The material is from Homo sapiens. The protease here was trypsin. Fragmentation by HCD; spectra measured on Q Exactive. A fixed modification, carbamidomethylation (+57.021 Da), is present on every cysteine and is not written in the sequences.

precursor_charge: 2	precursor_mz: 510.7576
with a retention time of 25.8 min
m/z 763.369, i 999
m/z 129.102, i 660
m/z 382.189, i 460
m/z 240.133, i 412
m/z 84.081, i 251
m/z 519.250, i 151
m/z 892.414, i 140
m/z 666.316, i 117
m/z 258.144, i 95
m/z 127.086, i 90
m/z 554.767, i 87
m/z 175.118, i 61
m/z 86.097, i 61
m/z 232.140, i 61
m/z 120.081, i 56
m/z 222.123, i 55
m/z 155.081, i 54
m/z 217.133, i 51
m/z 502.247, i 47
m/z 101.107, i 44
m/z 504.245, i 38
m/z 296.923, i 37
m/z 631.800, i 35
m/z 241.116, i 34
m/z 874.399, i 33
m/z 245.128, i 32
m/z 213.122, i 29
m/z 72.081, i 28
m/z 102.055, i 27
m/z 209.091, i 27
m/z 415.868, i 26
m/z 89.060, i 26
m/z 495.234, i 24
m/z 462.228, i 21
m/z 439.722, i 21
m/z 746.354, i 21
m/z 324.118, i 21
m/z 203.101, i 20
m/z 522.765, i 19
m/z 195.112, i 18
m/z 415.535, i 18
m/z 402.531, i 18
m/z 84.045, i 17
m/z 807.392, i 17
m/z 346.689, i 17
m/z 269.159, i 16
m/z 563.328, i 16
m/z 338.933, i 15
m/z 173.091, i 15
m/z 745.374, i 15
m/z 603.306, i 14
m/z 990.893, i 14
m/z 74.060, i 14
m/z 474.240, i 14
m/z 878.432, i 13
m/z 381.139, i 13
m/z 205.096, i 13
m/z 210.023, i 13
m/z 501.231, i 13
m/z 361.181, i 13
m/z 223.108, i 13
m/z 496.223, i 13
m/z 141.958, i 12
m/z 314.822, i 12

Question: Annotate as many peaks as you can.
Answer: 175.118 y1; 232.140 y2; 361.181 y3; 462.228 y4; 519.250 y5; 666.316 y6; 763.369 y7; 382.189 y7(2+); 892.414 y8; 258.144 b2; 874.399 y8-H2O; 240.133 b2-H2O; 241.116 b2-NH3; 101.107 a1; 502.247 parent-NH3(2+); 205.096 internal-FG; 217.133 internal-PF-CO; 245.128 internal-PF; 74.060 immonium T; 84.045 immonium E-H2O; 84.081 immonium K-NH3; 102.055 immonium E; 120.081 immonium F

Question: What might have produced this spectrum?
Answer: KEPFGTEGR - 99%

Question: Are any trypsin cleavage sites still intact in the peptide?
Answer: Cleavage did not occur after K1; the total is 1.